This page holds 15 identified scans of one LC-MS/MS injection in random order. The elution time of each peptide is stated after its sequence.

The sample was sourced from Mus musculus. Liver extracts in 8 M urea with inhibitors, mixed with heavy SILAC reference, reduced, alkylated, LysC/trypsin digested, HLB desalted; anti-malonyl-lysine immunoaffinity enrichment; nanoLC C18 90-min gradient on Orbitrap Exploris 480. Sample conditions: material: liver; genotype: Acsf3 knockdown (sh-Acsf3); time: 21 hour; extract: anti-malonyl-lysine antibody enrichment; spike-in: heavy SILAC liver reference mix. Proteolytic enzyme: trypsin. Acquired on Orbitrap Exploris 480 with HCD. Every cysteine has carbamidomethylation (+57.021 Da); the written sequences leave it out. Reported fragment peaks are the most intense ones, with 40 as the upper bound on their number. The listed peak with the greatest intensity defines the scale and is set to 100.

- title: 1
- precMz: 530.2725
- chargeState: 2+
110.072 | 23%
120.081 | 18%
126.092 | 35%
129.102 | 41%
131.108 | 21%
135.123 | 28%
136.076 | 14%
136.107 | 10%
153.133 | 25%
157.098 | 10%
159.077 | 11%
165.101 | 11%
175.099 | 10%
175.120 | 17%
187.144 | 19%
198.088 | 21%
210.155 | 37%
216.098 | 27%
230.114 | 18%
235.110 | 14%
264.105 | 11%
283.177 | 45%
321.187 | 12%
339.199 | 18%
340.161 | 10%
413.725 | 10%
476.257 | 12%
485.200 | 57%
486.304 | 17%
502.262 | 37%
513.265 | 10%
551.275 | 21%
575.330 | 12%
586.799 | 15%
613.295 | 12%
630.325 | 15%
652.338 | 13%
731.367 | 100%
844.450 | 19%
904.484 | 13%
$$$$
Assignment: GGTLTQYEGK(+6)
Confidence: confident, 99%
Ion assignments: y1-H2O at 135.123, Y immonium at 136.076, y1-NH3 at 136.107, y1 at 153.133, int. GT at 159.077, b3-H2O at 198.088, y2 at 210.155, b3 at 216.098, int. TQ at 230.114, y3-H2O at 321.187, y3 at 339.199, y7-H2O^2 at 413.725, y4 at 502.262, y5-NH3 at 613.295, y5 at 630.325, y6 at 731.367, y7 at 844.450
Retention time: 23.7 min

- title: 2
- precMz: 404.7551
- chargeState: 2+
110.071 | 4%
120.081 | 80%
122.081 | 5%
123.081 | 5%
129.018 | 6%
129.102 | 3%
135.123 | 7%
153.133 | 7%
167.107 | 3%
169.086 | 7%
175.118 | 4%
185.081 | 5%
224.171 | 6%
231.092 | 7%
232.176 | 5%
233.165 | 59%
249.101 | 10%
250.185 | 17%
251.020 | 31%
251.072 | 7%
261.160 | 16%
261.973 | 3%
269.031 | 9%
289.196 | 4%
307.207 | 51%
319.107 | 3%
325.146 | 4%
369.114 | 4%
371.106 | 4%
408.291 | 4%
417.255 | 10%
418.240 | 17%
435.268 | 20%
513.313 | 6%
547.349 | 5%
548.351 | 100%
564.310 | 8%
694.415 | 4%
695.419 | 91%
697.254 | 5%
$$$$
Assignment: LFLQGPK(+6)
Confidence: confident, 99%
Ion assignments: F immonium at 120.081, y1-H2O at 135.123, y1 at 153.133, y2-H2O at 232.176, a2 at 233.165, y2 at 250.185, b2 at 261.160, y3-H2O at 289.196, y3 at 307.207, y4-H2O at 417.255, y4-NH3 at 418.240, y4 at 435.268, y5 at 548.351, y6 at 695.419
Retention time: 40.5 min

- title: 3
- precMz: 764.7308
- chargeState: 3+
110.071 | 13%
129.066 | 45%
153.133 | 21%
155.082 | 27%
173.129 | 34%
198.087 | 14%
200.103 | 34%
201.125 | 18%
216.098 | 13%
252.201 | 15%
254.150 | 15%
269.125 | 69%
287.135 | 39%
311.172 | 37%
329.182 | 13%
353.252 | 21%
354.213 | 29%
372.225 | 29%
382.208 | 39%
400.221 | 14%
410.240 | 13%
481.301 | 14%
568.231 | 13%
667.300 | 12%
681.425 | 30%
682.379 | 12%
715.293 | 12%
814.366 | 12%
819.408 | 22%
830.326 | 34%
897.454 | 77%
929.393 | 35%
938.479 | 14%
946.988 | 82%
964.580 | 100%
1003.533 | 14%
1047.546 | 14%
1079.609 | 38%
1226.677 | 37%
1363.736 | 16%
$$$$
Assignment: AGASIVGVNCHFDPSVSLQTVK(+6)
Confidence: confident, 99%
Ion assignments: H immonium at 110.071, b2 at 129.066, y1 at 153.133, int. SI-CO at 173.129, int. GAS-H2O at 198.087, b3 at 200.103, int. SI at 201.125, int. GAS at 216.098, y2 at 252.201, b4-H2O at 269.125, b4 at 287.135, int. SLQ-H2O at 311.172, int. SLQ at 329.182, y3 at 353.252, a5 at 372.225, b5-H2O at 382.208, b5 at 400.221, y6 at 681.425, y14^2 at 819.408, y16^2 at 897.454, y17-NH3^2 at 938.479, y17^2 at 946.988, y9 at 964.580, y18^2 at 1003.533, y10 at 1079.609, y11 at 1226.677, y12 at 1363.736
Retention time: 58.5 min

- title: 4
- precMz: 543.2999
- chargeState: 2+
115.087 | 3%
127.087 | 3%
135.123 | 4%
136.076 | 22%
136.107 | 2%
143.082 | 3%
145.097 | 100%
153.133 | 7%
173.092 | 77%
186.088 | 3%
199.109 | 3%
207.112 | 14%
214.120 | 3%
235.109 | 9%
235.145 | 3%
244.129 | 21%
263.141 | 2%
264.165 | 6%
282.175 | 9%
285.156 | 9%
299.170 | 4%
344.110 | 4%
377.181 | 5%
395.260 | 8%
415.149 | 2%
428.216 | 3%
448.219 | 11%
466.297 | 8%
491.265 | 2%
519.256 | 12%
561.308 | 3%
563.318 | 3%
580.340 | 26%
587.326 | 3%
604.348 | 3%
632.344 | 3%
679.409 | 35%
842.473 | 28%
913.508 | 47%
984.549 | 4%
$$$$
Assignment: TAAYVNAIEK(+6)
Confidence: confident, 99%
Ion assignments: int. AA-CO at 115.087, y1-H2O at 135.123, Y immonium at 136.076, y1-NH3 at 136.107, int. AA at 143.082, a2 at 145.097, y1 at 153.133, b2 at 173.092, int. NA at 186.088, int. AY-CO at 207.112, int. VN at 214.120, int. AY at 235.109, int. YV-CO at 235.145, b3 at 244.129, int. YV at 263.141, y2-H2O at 264.165, y2 at 282.175, int. VNA at 285.156, int. NAI at 299.170, int. YVN at 377.181, y3 at 395.260, int. NAIE at 428.216, int. AYVN at 448.219, y4 at 466.297, y5-NH3 at 563.318, y5 at 580.340, y6 at 679.409, y7 at 842.473, y8 at 913.508, y9 at 984.549
Retention time: 32.2 min

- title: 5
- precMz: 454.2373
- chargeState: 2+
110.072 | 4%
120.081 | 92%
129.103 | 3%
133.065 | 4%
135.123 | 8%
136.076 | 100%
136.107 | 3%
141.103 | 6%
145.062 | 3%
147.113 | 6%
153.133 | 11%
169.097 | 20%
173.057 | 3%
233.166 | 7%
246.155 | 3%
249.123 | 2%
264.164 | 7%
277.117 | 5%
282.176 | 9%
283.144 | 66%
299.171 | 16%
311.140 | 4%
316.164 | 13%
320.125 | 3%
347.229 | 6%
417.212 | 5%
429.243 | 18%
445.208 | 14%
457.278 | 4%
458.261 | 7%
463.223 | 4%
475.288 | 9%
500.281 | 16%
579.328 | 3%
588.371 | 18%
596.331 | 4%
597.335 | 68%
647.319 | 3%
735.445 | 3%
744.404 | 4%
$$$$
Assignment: YFPAFEK(+6)
Confidence: confident, 99%
Ion assignments: F immonium at 120.081, y1-H2O at 135.123, Y immonium at 136.076, y1-NH3 at 136.107, int. PA-CO at 141.103, y1 at 153.133, int. PA at 169.097, int. FE-CO at 249.123, y2-H2O at 264.164, int. FE at 277.117, y2 at 282.176, a2 at 283.144, y5^2 at 299.171, b2 at 311.140, int. FPA at 316.164, y3 at 429.243, int. PAFE at 445.208, y4 at 500.281, y5-H2O at 579.328, y5 at 597.335, y6 at 744.404
Retention time: 46.1 min

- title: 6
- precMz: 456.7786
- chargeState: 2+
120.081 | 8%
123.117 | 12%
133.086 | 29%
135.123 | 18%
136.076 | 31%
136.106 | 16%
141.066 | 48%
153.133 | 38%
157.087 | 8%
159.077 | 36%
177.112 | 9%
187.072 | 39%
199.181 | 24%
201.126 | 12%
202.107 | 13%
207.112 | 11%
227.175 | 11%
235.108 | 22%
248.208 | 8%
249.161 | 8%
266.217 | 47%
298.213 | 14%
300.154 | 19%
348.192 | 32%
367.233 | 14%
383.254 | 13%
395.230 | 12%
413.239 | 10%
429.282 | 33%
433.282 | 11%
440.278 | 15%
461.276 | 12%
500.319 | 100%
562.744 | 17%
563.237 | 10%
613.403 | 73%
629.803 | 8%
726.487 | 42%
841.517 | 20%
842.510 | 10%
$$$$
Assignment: ADLIAYLK(+6)
Confidence: confident, 99%
Ion assignments: y1-H2O at 135.123, Y immonium at 136.076, y1-NH3 at 136.106, y1 at 153.133, a2 at 159.077, b2 at 187.072, int. LI-CO at 199.181, int. AY-CO at 207.112, int. LI at 227.175, int. AY at 235.108, y2-H2O at 248.208, y2 at 266.217, int. LIA at 298.213, b3 at 300.154, int. IAY at 348.192, b4-H2O at 395.230, b4 at 413.239, y3 at 429.282, int. LIAY at 461.276, y4 at 500.319, y5 at 613.403, y6 at 726.487, y7 at 841.517
Retention time: 58.6 min

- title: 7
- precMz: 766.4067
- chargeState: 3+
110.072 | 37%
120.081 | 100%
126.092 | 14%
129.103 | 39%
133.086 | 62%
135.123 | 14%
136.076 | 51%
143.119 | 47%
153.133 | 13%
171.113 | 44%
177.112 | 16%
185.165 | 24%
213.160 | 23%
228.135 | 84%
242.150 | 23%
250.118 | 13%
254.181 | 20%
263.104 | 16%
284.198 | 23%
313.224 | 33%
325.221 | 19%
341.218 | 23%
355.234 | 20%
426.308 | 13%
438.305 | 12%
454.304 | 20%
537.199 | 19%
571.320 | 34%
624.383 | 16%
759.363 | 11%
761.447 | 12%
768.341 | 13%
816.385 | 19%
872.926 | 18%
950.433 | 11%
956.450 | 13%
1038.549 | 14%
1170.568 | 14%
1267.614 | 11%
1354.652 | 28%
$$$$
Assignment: VAGLLVLNYSNDYNHWLATK(+6)
Confidence: confident, 99%
Ion assignments: H immonium at 110.072, y1-H2O at 135.123, Y immonium at 136.076, a2 at 143.119, y1 at 153.133, b2 at 171.113, int. LV-CO at 185.165, int. LV at 213.160, b3 at 228.135, int. AGL at 242.150, y2 at 254.181, int. GLL at 284.198, a4 at 313.224, y3 at 325.221, b4 at 341.218, int. AGLL at 355.234, a5 at 426.308, y4 at 438.305, b5 at 454.304, y5 at 624.383, y12^2 at 759.363, y6 at 761.447, y13^2 at 816.385, y14^2 at 872.926, y8 at 1038.549, y10 at 1267.614, y11 at 1354.652
Retention time: 74.5 min

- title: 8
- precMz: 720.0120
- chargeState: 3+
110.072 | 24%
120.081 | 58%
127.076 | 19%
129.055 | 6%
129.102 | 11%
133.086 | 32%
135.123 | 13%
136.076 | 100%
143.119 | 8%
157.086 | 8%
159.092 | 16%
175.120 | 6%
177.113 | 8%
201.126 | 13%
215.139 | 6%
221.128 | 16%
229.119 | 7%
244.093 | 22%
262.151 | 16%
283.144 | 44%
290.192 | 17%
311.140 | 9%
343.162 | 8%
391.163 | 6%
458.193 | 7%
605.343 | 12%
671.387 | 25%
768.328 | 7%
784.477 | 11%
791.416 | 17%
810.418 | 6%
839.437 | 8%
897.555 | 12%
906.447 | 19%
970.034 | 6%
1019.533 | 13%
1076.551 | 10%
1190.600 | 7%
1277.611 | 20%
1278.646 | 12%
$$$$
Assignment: YFDQVDISNGLDWSLDHK(+6)
Confidence: confident, 99%
Ion assignments: H immonium at 110.072, F immonium at 120.081, y1-H2O at 135.123, Y immonium at 136.076, W immonium at 159.092, int. IS at 201.126, int. DI at 229.119, int. DQ at 244.093, a2 at 283.144, y2 at 290.192, b2 at 311.140, int. DQV at 343.162, int. FDQ at 391.163, int. DQVD at 458.193, y5 at 605.343, b6 at 768.328, y6 at 791.416, y7 at 906.447, y8 at 1019.533, y9 at 1076.551, y10 at 1190.600, y11 at 1277.611
Retention time: 68.9 min

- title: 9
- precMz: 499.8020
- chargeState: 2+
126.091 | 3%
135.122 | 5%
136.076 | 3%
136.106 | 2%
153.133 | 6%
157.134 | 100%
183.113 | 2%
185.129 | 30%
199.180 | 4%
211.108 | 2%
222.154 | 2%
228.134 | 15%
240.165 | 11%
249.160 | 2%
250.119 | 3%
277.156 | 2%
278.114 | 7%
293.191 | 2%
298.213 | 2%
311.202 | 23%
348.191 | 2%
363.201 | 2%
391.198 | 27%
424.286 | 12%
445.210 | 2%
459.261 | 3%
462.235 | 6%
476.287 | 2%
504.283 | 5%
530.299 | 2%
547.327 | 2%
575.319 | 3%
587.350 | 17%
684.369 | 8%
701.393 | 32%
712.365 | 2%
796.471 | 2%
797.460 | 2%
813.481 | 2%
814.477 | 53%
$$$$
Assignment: AILNYIASK(+6)
Confidence: confident, 99%
Ion assignments: y1-H2O at 135.122, Y immonium at 136.076, y1-NH3 at 136.106, y1 at 153.133, a2 at 157.134, b2 at 185.129, y2-H2O at 222.154, int. LN at 228.134, y2 at 240.165, int. YI-CO at 249.160, int. NY-CO at 250.119, int. YI at 277.156, int. NY at 278.114, y3-H2O at 293.191, b3 at 298.213, y3 at 311.202, int. YIA at 348.191, int. LNY at 391.198, y4 at 424.286, int. NYIA at 462.235, int. ILNY at 504.283, a5 at 547.327, b5 at 575.319, y5 at 587.350, y6-NH3 at 684.369, y6 at 701.393, y7-H2O at 796.471, y7 at 814.477
Retention time: 47.5 min

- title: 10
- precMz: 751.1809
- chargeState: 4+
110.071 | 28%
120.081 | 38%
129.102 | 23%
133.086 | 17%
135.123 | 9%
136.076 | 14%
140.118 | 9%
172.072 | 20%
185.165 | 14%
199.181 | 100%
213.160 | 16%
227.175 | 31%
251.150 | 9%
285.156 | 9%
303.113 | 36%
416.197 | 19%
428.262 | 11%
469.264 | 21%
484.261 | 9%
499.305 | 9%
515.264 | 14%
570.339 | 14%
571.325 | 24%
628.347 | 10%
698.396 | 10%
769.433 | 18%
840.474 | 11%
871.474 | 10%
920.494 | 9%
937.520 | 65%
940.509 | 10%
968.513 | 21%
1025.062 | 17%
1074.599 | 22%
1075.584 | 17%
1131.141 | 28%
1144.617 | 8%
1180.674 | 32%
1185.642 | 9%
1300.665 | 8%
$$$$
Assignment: LLGNMIVIVLGHHLGK(+6)DFTPAAQAAFQK(+6)
Confidence: probable, 90%
Ion assignments: H immonium at 110.071, F immonium at 120.081, y1-H2O at 135.123, int. GN at 172.072, int. IV-CO at 185.165, a2 at 199.181, int. IV at 213.160, b2 at 227.175, int. HL at 251.150, int. LGN at 285.156, int. GNM at 303.113, int. LGNM at 416.197, y3 at 428.262, y9^2 at 469.264, y4 at 499.305, y5 at 570.339, y6 at 698.396, y7 at 769.433, y8 at 840.474, y16^2 at 871.474, y9-NH3 at 920.494, y9 at 937.520, y18^2 at 968.513, y19^2 at 1025.062, y20^2 at 1074.599, y21^2 at 1131.141, y22^2 at 1180.674, y11 at 1185.642, y12 at 1300.665
Retention time: 81.3 min

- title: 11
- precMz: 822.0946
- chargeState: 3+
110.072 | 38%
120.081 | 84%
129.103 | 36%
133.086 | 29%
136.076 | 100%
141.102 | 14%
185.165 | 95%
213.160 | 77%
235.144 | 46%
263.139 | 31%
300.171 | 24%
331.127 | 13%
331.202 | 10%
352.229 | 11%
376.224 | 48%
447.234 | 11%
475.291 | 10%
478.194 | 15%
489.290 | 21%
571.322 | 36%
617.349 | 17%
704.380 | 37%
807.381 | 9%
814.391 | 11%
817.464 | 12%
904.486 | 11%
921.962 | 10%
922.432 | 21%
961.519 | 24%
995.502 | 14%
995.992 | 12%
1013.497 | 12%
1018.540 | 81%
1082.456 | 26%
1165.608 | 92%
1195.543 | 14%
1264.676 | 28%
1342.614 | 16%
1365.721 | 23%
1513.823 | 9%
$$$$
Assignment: LVYVFSQDFTVFGGSLSGAHAQK(+6)
Confidence: confident, 99%
Ion assignments: H immonium at 110.072, F immonium at 120.081, Y immonium at 136.076, a2 at 185.165, b2 at 213.160, int. VY-CO at 235.144, int. VY at 263.139, int. SQD at 331.127, y3 at 352.229, b3 at 376.224, b4 at 475.291, int. FSQD at 478.194, y4 at 489.290, y6 at 617.349, y7 at 704.380, y8 at 817.464, y18^2 at 921.962, y10 at 961.519, y19^2 at 995.502, y11 at 1018.540, y12 at 1165.608, y13 at 1264.676, y14 at 1365.721
Retention time: 77.5 min

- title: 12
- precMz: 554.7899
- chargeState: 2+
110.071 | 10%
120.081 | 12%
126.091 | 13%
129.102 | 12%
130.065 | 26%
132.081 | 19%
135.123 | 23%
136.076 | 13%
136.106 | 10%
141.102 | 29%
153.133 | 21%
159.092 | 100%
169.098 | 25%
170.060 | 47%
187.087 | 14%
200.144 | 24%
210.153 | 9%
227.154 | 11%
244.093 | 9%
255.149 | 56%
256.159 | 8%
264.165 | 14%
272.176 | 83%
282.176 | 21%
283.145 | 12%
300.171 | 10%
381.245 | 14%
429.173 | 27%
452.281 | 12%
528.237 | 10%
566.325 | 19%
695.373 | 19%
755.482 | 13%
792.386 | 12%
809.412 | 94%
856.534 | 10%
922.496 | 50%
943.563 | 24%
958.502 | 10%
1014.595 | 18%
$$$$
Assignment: WLNENAVEK(+6)
Confidence: confident, 99%
Ion assignments: y1-H2O at 135.123, y1-NH3 at 136.106, y1 at 153.133, W immonium at 159.092, int. NE at 244.093, y2-H2O at 264.165, a2 at 272.176, y2 at 282.176, b2 at 300.171, y3 at 381.245, int. NENA at 429.173, y4 at 452.281, y5 at 566.325, y6 at 695.373, y7-NH3 at 792.386, y7 at 809.412, y8 at 922.496
Retention time: 34.4 min

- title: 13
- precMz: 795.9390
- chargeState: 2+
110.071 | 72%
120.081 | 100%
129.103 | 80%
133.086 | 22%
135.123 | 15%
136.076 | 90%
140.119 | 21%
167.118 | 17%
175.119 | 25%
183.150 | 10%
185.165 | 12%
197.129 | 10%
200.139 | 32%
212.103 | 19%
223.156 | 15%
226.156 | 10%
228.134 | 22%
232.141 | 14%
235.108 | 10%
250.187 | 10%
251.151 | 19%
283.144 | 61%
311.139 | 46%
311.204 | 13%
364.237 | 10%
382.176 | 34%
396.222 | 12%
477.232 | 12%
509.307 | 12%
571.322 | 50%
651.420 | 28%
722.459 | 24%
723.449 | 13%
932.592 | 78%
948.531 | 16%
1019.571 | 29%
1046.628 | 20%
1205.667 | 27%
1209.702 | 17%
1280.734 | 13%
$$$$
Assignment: FYAYNPLAGGLLTGK(+6)
Confidence: confident, 99%
Ion assignments: F immonium at 120.081, y1-H2O at 135.123, Y immonium at 136.076, int. NP at 212.103, int. GGL at 228.134, int. YA at 235.108, a2 at 283.144, b2 at 311.139, y3 at 311.204, b3 at 382.176, int. PLAGGL at 509.307, y7 at 651.420, y8 at 722.459, y10 at 932.592, y11 at 1046.628, y12 at 1209.702, y13 at 1280.734
Retention time: 73.1 min

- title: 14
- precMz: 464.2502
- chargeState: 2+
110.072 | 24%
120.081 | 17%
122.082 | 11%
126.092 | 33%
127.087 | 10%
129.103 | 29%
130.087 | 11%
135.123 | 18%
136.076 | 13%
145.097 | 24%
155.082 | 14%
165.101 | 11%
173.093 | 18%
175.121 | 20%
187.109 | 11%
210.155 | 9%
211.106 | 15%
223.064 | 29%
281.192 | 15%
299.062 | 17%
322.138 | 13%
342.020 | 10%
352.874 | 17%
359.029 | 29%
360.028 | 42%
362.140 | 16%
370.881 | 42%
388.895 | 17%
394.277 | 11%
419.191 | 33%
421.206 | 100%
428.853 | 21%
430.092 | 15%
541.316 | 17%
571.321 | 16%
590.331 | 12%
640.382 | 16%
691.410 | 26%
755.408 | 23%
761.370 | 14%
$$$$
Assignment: ATDVM(ox)IAGK(+6)
Confidence: confident, 99%
Ion assignments: y1-H2O at 135.123, a2 at 145.097, b2-H2O at 155.082, b2 at 173.093, y2 at 210.155, y3 at 281.192, y4 at 394.277, y5 at 541.316, y6 at 640.382, y7-CH4SO at 691.410, y7 at 755.408
Retention time: 20.5 min

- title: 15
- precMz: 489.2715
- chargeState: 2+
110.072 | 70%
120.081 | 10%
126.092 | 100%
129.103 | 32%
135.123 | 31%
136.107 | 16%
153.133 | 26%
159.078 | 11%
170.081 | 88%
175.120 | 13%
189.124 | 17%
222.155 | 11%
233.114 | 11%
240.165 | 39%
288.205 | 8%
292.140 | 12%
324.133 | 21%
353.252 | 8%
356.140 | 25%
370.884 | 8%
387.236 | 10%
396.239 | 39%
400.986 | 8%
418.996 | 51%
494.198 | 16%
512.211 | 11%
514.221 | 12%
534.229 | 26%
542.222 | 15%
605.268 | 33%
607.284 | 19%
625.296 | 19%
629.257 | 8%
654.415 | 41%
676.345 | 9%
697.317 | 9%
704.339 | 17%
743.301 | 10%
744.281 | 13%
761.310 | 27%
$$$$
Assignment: DAHSTLLSK(+6)
Confidence: confident, 99%
Ion assignments: H immonium at 110.072, y1-H2O at 135.123, y1-NH3 at 136.107, y1 at 153.133, a2 at 159.078, y2-H2O at 222.155, y2 at 240.165, b3 at 324.133, y3 at 353.252, y7-H2O^2 at 387.236, y7^2 at 396.239, b5-H2O at 494.198, b5 at 512.211, b6-H2O at 607.284, b6 at 625.296, y6 at 654.415
Retention time: 21.0 min